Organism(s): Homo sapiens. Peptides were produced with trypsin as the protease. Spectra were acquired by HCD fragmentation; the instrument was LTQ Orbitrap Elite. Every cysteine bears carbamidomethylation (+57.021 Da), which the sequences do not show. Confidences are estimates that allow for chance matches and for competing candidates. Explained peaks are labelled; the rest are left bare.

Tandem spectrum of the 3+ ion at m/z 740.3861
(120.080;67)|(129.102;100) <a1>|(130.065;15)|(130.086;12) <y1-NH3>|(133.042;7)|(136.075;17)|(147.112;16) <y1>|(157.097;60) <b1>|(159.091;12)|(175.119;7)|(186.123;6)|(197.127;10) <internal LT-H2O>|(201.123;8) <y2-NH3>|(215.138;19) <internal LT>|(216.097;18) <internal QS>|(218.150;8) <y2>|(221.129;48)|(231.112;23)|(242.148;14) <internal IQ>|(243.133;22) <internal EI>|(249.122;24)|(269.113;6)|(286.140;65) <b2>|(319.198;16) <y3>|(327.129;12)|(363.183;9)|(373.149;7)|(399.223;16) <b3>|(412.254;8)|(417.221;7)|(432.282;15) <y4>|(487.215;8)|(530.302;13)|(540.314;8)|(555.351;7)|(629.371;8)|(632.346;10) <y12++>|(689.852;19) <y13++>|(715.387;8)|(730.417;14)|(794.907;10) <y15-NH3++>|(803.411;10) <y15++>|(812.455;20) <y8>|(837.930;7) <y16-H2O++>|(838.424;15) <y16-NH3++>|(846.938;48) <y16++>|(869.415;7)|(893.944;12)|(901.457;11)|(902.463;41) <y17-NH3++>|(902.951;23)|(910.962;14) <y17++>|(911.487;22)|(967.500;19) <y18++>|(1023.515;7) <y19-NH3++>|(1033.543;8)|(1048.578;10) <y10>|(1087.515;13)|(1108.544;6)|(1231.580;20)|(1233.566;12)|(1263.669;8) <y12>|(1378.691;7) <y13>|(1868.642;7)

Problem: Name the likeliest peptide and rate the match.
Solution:
  (+43.01)-LEIQSQVDSQHVGHSVLTAK, probability 0.85

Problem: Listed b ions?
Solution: b1, b2 and b3.

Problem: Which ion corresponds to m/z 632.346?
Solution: The ion y12++ accounts for m/z 632.346: the last 12 residues (SQHVGHSVLTAK), charge 2+.